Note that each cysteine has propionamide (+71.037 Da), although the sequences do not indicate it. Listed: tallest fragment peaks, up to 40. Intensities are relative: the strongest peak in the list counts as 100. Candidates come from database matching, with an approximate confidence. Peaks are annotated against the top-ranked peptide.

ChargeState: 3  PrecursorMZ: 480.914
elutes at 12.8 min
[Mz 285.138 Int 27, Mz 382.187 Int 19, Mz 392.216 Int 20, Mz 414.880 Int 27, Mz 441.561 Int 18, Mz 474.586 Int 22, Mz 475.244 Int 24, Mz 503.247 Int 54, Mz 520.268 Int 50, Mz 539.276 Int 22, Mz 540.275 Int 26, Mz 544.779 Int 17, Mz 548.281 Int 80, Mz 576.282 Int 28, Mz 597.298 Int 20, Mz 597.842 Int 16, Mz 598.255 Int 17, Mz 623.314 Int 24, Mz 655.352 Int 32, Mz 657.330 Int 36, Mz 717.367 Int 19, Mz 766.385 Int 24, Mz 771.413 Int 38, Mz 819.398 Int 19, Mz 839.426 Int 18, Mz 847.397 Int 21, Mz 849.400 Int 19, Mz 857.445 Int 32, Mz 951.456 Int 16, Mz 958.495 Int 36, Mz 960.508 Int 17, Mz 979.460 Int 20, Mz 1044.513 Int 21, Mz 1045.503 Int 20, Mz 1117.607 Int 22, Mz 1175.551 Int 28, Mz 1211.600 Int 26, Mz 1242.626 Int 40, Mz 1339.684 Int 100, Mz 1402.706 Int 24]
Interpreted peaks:
392.216	y4
520.268	y5 +Q
657.330	y6 +H
857.445	y8 +SL
958.495	y9 +T
548.281	y10++ +H
1242.626	y11 +F
414.880	y11+++
1339.684	y12 +P
503.247	y5-NH3
839.426	y8-H2O
539.276	y10-H2O++
766.385	b7-H2O
475.244	parent-NH3+++
382.187	internal-PFH
Interpretation: TPFHTSLHQGTSK, 0.99
PTMs: none
Matched intensity: 51%
Backbone bonds with an ion: 8 of 12
Protein: Dematin (DMTN, Q08495)
Location: 274-286
Protein's organism: Homo sapiens
Precursor neutral mass: 1439.720 Da
Order not fixed by the main ion series: S6-L7, G10-K13

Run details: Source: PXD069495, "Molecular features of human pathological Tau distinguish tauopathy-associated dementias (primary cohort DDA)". Species of origin: Homo sapiens. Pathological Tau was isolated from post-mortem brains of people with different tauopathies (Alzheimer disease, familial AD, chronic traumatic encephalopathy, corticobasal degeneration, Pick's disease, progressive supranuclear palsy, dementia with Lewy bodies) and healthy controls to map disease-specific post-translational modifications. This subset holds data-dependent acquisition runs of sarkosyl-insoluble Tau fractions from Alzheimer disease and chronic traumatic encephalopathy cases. Sample conditions: material: cerebral cortex; clinical group: chronic traumatic encephalopathy; extract: sarkosyl-insoluble fraction. The protein sample was treated with trypsin for digestion. What were the spectra measured on? timsTOF Pro.